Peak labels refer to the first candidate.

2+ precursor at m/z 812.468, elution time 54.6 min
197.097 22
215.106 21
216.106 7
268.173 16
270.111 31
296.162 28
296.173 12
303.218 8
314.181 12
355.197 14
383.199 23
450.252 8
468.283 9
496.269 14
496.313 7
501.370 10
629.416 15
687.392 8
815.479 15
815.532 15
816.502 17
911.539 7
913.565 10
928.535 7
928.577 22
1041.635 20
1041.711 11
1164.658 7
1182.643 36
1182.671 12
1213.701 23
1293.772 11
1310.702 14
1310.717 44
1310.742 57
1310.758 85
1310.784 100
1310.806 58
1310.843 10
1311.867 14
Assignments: b2-18 197.10, b2 215.11, b2 isotope 216.11, internal-PGD 270.11, b3-18 296.16, y2 303.22, b3 314.18, internal-TVPG 355.20, internal-PGDL 383.20, b5-18 450.25, y4 501.37, y5 629.42, y6 815.48, y7-17 911.54, y7 928.58, y8 1041.64, y10 1213.70, y11-17 1293.77, y11 1310.76
Match: [Acetyl]-ATVPGDLIWQVVRK - 0.99
Modifications: acetylation on the N-terminus
Molecular formula: C75H122N20O20
Bond coverage: 9 of 13
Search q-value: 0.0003
Stretches of unproven order: A1-T2, G5-D6, R13-K14

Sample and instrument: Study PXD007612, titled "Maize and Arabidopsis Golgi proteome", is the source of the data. Species in the dataset: Arabidopsis thaliana and Zea mays. Sucrose-gradient flotation centrifugation of membranes, optional free-flow electrophoresis fractionation, acetone precipitation, overnight trypsin digestion; nanoLC on C18 ChromXP trap and analytical columns (120 min) coupled to a TripleTOF 5600 plus. Proteins were proteolysed with trypsin. Note that the instrument was TripleTOF 5600.